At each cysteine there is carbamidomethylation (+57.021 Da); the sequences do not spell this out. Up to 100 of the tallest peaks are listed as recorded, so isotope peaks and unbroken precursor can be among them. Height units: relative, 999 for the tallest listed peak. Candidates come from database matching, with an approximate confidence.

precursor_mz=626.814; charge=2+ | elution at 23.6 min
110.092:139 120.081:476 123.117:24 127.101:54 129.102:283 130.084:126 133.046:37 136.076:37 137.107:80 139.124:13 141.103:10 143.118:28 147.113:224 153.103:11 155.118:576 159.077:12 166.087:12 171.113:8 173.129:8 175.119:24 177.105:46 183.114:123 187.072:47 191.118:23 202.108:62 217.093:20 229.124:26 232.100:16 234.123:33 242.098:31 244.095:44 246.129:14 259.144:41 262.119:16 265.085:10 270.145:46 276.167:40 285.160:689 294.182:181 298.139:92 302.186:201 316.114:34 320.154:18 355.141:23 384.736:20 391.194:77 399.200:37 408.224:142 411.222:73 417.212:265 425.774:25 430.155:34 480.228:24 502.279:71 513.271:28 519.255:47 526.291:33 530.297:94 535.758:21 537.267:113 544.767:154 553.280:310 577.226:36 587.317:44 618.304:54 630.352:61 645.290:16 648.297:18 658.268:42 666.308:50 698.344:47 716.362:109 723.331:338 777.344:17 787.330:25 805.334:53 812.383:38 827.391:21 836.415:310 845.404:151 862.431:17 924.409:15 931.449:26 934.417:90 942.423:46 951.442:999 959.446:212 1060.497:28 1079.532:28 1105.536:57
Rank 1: [Delta:H(2)C(2)]-FKDLGEENFK
Certainty: fairly confident
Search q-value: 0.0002
Protein's organism: Homo sapiens
Peak identities:
120.081	imm(F)
129.102	y1-H2O
130.084	y1-NH3
143.118	int LG-CO
147.113	y1
159.077	int GE-CO
171.113	int LG
187.072	int GE
234.123	int NF-CO
244.095	int EN
262.119	int NF
285.160	b2-NH3
294.182	y2
302.186	b2
316.114	int GEE
391.194	y3-NH3
399.200	b3-H2O
408.224	y3
417.212	b3
430.155	int GEEN
480.228	b8 2+
513.271	b4-NH3
519.255	y4-H2O
530.297	b4
537.267	y4
587.317	b5
618.304	p-NH3 2+
648.297	y5-H2O
666.308	y5
698.344	b6-H2O
716.362	b6
723.331	y6
827.391	b7-H2O
836.415	y7
845.404	b7
931.449	a8
934.417	y8-NH3
942.423	b8-NH3
951.442	y8
959.446	b8
1079.532	y9

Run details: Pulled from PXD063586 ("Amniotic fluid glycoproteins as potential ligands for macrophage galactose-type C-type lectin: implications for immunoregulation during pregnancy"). organism=Homo sapiens. Sample conditions: material: amniotic fluid. Peptides were produced with trypsin as the protease. MS used: Orbitrap Exploris 480.